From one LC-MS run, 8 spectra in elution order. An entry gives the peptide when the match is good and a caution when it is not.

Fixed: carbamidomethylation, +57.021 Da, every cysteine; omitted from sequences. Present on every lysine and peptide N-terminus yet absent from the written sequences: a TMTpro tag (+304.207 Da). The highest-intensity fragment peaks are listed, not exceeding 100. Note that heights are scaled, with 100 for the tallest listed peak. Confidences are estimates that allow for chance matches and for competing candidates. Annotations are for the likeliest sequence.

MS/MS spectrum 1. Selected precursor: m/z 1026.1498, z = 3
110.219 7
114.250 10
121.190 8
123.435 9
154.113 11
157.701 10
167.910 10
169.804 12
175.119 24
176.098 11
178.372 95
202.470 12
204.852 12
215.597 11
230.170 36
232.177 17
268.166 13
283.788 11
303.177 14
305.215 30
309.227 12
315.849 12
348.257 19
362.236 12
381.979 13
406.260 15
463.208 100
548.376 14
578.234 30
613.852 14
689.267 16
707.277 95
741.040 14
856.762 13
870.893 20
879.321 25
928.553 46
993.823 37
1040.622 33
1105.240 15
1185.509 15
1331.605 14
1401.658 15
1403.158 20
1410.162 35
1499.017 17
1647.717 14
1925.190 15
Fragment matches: {"175.119": "y1 +R", "303.177": "y2 +Q", "463.208": "y3 +C", "578.234": "y4 +D", "707.277": "y5 +E", "879.321": "y7 +GD", "870.893": "y12 2+", "406.260": "b1 +T", "1040.622": "b4 +KSD", "689.267": "y5-H2O", "305.215": "whole tag"}
Potential peptides: {"TKSDES(+79.97)GEEKNGDEDCQR": "95%", "TKS(+79.97)DESGEEKNGDEDCQR": "5%"}

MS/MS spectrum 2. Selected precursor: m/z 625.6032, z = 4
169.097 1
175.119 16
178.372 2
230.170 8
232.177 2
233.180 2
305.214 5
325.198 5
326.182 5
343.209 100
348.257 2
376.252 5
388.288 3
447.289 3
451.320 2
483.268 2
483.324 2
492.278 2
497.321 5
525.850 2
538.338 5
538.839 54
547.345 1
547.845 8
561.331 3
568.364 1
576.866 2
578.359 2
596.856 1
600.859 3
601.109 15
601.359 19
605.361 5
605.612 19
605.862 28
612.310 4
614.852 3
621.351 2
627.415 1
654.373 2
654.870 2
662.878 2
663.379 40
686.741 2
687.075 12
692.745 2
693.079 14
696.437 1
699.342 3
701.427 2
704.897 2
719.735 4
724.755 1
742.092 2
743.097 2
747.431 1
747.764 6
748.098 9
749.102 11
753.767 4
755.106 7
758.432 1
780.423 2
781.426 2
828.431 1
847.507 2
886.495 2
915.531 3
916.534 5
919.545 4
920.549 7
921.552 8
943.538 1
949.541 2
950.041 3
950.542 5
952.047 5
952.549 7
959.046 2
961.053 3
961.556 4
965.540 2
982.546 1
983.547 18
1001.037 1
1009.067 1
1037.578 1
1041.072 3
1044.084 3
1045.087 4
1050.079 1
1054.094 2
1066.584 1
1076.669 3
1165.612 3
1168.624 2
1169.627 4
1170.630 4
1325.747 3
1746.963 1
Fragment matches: {"175.119": "y1 +R", "343.209": "y3 +PA", "612.310": "y6 +PGD", "699.342": "y7 +S", "614.852": "y9 2+ +PK", "1325.747": "y10 +P", "663.379": "y10 2+", "376.252": "b1 +A", "447.289": "b2 +A", "561.331": "b3 +N", "497.321": "b4 2+ +K", "719.735": "b12 3+", "325.198": "y3-H2O", "326.182": "y3-NH3", "654.373": "y10-H2O 2+", "654.870": "y10-NH3 2+", "704.897": "y11-H3PO4 2+", "1076.669": "b5-H3PO4", "538.839": "b5-H3PO4 2+", "348.257": "a1", "601.109": "parent-H3PO4 4+", "621.351": "parent-NH3 4+", "169.097": "PA internal", "627.415": "PPK internal", "886.495": "PKSPGD internal", "305.214": "whole tag", "601.359": "parent-H3PO4 4+ isotope"}
Potential peptides: {"AANKT(+79.97)PPKSPGDPAR": "99%"}

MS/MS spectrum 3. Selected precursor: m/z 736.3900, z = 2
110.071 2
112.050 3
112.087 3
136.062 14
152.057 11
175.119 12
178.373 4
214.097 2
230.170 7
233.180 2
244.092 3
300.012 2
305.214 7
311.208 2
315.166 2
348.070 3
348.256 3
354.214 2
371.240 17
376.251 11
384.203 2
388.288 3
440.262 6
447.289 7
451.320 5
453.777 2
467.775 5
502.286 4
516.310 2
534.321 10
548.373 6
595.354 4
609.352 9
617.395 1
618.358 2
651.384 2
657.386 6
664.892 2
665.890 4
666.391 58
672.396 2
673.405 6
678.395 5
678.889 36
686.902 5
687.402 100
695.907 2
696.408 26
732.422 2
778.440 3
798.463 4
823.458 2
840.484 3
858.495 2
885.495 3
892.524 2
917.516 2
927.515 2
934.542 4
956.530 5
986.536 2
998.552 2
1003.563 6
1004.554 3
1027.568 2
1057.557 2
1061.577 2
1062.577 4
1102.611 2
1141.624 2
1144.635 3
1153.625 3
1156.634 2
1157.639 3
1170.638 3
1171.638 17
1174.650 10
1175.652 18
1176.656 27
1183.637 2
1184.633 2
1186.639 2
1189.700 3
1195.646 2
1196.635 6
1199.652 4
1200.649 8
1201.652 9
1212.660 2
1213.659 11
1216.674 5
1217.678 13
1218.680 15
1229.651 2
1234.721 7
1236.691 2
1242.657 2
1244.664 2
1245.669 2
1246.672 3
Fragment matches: {"175.119": "y1 +R", "371.240": "y3 +PV", "376.251": "b1 +A", "447.289": "b2 +A", "534.321": "b3 +S", "778.440": "b5 +PF", "934.542": "b6 +R", "467.775": "b6 2+", "354.214": "y3-NH3", "440.262": "y4-H3PO4", "840.484": "y7-H3PO4", "927.515": "y8-H3PO4", "998.552": "y9-H3PO4", "516.310": "b3-H2O", "917.516": "b6-NH3", "1003.563": "b7-H3PO4", "502.286": "b7-H3PO4 2+", "348.256": "a1", "687.402": "parent-H3PO4 2+", "112.087": "immonium R-NH3", "305.214": "whole tag"}
Potential peptides: {"AASPFRS(+79.97)PVR": "99%"}

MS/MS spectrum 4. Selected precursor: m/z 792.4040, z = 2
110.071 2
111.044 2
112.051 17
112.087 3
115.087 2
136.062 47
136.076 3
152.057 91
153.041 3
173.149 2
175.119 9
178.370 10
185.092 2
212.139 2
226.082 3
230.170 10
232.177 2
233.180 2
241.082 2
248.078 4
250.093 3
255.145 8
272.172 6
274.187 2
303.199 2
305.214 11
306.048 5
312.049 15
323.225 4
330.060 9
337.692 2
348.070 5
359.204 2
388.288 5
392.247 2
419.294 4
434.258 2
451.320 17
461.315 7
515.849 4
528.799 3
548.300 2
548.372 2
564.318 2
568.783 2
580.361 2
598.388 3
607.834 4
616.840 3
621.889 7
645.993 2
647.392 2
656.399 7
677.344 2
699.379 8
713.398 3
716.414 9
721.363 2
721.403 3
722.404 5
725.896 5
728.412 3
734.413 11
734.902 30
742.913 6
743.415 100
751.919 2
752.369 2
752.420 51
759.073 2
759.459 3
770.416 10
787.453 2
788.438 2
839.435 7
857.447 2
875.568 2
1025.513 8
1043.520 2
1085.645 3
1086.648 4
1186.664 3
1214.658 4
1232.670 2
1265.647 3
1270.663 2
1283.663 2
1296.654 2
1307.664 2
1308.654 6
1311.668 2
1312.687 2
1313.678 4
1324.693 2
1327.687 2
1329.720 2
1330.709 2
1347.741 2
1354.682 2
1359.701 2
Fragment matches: {"175.119": "y1 +R", "272.172": "y2 +P", "359.204": "y3 +S", "699.379": "y7", "770.416": "y8 +A", "461.315": "b1 +R", "647.392": "b2 +W", "255.145": "y2-NH3", "839.435": "y9-H3PO4", "1025.513": "y10-H3PO4", "716.414": "b3-H3PO4", "787.453": "b4-H3PO4", "528.799": "b7-H3PO4 2+", "568.783": "b7-H2O 2+", "564.318": "b8-H3PO4 2+", "1214.658": "b9-H3PO4", "607.834": "b9-H3PO4 2+", "743.415": "parent-H3PO4 2+", "112.087": "immonium R-NH3", "305.214": "whole tag"}
Potential peptides: {"RWS(+79.97)APATASPR": "99%"}

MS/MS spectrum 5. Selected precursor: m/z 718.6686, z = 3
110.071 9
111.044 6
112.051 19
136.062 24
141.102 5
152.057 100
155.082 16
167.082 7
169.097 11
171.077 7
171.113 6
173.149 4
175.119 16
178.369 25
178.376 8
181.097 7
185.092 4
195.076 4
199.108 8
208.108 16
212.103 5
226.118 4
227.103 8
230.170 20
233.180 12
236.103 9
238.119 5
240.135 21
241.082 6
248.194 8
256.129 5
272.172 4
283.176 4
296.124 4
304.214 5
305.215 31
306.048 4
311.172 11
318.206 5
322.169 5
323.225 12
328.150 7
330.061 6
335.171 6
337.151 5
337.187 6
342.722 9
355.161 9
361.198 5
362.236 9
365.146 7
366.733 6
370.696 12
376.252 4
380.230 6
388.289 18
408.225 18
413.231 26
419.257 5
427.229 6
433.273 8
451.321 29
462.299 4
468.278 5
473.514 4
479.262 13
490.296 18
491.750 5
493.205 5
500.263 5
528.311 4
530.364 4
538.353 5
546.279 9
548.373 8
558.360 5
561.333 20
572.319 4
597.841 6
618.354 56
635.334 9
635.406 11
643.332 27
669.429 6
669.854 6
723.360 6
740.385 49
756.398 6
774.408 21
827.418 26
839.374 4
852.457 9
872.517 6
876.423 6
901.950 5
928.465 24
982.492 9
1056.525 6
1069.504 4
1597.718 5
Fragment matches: {"175.119": "y1 +R", "361.198": "y2 +W", "546.279": "y5 +GGA", "643.332": "y6 +P", "322.169": "y6 2+", "740.385": "y7 +P", "370.696": "y7 2+", "827.418": "y8 +S", "928.465": "y9 +T", "1056.525": "y10 +Q", "362.236": "b1 +G", "419.257": "b2 +G", "490.296": "b3 +A", "561.333": "b4 +A", "618.354": "b5 +G", "208.108": "y3-NH3 2+", "723.360": "y7-NH3", "774.408": "b7-H3PO4", "462.299": "a3", "212.103": "PGG internal", "337.151": "PEQ-H2O internal", "355.161": "PEQ internal", "305.215": "whole tag"}
Potential peptides: {"GGAAGSS(+79.97)PEQTSPPGGAWR": "85%", "GGAAGS(+79.97)SPEQTSPPGGAWR": "15%"}

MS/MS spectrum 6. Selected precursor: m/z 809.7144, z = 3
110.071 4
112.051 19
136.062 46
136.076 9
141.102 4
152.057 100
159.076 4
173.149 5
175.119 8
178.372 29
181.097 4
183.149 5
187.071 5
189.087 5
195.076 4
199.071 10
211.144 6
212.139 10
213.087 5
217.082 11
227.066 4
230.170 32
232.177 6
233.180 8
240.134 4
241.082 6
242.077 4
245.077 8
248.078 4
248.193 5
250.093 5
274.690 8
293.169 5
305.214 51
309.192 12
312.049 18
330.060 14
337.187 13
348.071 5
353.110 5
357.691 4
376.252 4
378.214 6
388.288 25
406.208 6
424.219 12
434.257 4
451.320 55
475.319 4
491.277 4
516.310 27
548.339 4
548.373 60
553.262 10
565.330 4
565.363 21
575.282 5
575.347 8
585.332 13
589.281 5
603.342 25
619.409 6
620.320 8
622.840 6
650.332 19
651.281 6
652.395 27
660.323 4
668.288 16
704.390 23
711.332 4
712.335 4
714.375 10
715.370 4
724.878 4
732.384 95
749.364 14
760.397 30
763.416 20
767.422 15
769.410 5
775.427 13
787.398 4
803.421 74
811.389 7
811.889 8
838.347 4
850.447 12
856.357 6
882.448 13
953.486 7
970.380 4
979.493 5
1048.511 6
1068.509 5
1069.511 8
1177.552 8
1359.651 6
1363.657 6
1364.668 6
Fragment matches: {"451.320": "y1 +K", "548.373": "y2 +P", "274.690": "y2 2+", "619.409": "y3 +A", "650.332": "b3 +SEE", "763.416": "b4 +I", "850.447": "b5 +S", "979.493": "b6 +E", "1048.511": "b7-H3PO4", "1177.552": "b8-H3PO4", "305.214": "whole tag"}
Potential peptides: {"SEEISES(+79.97)ESEETSAPK": "75%", "anything else": "25%"}

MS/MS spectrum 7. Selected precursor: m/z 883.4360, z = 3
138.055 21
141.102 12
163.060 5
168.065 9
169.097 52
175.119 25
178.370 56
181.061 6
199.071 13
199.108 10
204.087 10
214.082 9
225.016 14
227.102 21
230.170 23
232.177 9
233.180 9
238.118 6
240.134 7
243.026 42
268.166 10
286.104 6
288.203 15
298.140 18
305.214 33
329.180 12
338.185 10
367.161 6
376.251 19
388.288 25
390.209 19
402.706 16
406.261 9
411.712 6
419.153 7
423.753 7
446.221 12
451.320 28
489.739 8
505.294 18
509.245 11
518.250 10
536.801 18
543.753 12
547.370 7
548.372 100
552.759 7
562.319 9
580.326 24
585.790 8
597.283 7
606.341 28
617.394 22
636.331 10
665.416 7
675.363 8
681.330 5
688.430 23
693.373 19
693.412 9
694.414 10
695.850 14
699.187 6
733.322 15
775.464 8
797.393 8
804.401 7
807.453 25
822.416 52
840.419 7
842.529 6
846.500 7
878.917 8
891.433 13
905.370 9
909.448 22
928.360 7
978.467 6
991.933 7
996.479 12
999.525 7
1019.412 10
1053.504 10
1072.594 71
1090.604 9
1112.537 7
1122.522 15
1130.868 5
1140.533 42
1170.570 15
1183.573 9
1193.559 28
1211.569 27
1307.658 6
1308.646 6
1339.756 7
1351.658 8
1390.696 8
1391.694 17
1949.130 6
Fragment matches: {"451.320": "y1 +K", "548.372": "y2 +P", "1170.570": "y8", "585.790": "y8 2+", "978.467": "y17 2+", "376.251": "b1 +A", "505.294": "b2 +E", "606.341": "b3 +T", "693.373": "b4 +S", "822.416": "b5 +E", "909.448": "b6 +S", "996.479": "b7 +S", "1053.504": "b8 +G", "1140.533": "b9 +S", "1211.569": "b10 +A", "617.394": "y3-H3PO4", "688.430": "y4-H3PO4", "775.464": "y5-H3PO4", "846.500": "y6-H3PO4", "423.753": "y6-H3PO4 2+", "1072.594": "y8-H3PO4", "536.801": "y8-H3PO4 2+", "1339.756": "y11-H3PO4", "675.363": "b4-H2O", "804.401": "b5-H2O", "891.433": "b6-H2O", "1122.522": "b9-H2O", "1193.559": "b10-H2O", "1112.537": "a9", "1183.573": "a10", "141.102": "AP-CO internal", "169.097": "AP internal", "199.108": "PE-CO internal", "227.102": "PE internal", "240.134": "APA internal", "268.166": "PAV internal", "298.140": "PEA internal", "305.214": "whole tag"}
Potential peptides: {"AETSESSGSAPAVPEASAS(+79.97)PK": "98%"}

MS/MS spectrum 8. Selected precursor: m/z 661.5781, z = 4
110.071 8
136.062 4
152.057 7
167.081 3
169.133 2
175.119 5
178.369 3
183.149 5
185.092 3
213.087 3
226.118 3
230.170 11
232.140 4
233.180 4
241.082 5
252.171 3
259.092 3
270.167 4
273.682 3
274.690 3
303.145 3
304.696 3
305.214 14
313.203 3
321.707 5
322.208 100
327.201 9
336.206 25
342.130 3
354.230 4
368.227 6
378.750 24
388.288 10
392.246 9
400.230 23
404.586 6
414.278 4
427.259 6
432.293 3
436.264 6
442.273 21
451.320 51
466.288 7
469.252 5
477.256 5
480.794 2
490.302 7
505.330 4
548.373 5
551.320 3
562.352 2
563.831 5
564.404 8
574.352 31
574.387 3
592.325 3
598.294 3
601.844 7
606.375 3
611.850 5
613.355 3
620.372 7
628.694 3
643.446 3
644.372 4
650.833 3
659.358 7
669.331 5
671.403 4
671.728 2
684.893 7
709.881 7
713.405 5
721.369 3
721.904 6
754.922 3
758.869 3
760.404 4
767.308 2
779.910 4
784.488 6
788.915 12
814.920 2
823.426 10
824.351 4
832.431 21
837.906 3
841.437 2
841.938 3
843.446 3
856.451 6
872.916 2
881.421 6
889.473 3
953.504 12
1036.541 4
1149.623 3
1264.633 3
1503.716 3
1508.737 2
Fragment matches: {"175.119": "y1 +R", "232.140": "y2 +G", "400.230": "y4 +PA", "767.308": "y7 +AES(+79.97)", "650.833": "y9 2+ +TK", "758.869": "y11 2+ +TD", "837.906": "y13 2+ +GT", "881.421": "y14 2+ +S", "392.246": "b1 +S", "505.330": "b2 +L", "469.252": "y5-H3PO4", "598.294": "y6-H3PO4", "669.331": "y7-H3PO4", "551.320": "y8-H3PO4 2+", "601.844": "y9-H3PO4 2+", "659.358": "y10-H3PO4 2+", "709.881": "y11-H3PO4 2+", "760.404": "y12-H3PO4 2+", "788.915": "y13-H3PO4 2+", "832.431": "y14-H3PO4 2+", "574.352": "b3-H3PO4", "671.403": "b4-H3PO4", "784.488": "b5-H3PO4", "226.118": "PAG internal", "305.214": "whole tag"}
Potential peptides: {"SLS(+79.97)PLSGTTDTKAES(+79.97)PAGR": "99%"}

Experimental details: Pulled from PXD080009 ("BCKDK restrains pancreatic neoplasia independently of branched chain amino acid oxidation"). Source organism: Mus musculus. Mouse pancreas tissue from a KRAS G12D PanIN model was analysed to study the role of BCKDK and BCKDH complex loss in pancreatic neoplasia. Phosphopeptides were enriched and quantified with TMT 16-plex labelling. Sample details: material: pancreas tissue; extract: phosphopeptide enrichment (Fe-NTA). Enzymatic digestion was performed using trypsin. Instrument: Orbitrap Fusion Lumos; fragmentation: HCD.